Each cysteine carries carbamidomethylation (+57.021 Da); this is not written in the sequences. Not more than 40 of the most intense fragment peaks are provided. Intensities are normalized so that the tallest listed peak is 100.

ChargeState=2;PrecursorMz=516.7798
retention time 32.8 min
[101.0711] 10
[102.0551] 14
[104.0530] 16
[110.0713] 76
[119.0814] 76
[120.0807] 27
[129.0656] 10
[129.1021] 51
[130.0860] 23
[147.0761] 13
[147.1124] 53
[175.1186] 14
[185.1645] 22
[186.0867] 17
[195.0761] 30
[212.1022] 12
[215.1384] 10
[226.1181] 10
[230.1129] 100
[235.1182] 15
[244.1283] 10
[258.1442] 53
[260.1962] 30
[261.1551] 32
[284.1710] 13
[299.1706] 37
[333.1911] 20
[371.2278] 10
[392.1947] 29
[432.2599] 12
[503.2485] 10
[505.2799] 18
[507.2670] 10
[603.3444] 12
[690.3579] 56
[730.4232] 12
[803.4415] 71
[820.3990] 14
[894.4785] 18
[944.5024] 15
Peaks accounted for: {"101.07": "imm Q", "104.05": "imm M", "129.10": "y1-H2O", "130.09": "y1-NH3", "147.11": "y1", "212.10": "b2-H2O", "230.11": "b2", "244.13": "y2-NH3", "261.16": "y2", "299.17": "internal-QLG", "392.19": "y3", "505.28": "y4", "690.36": "y6", "803.44": "y7"}
Rank 1: TQLGQLMNK
Estimated confidence: 0.99
Modified residues: none
Elemental formula: C43H77N13O14S
Calculated monoisotopic mass: 1031.5434 Da
Error: +1.6 ppm
Bonds covered: 6 of 8
Protein: Unconventional myosin-VI-like isoform X1 (LOC116306798, A0A6P8J413)
Location: 642-650
Neutral mass: 1031.545 Da
Residues whose order the peaks leave open: T1-Q2, G4-Q5

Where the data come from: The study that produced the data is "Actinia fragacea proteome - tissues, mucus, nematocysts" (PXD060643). The biological material was derived from Actinia fragacea. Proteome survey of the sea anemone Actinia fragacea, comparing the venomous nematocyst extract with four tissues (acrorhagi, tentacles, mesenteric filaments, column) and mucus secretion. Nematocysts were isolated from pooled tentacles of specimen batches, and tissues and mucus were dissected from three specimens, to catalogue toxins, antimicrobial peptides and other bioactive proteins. Experimental condition: material: nematocysts; extract: SDT buffer protein extract, trypsin digest. Digestion: trypsin. Acquisition instrument: Q Exactive HF.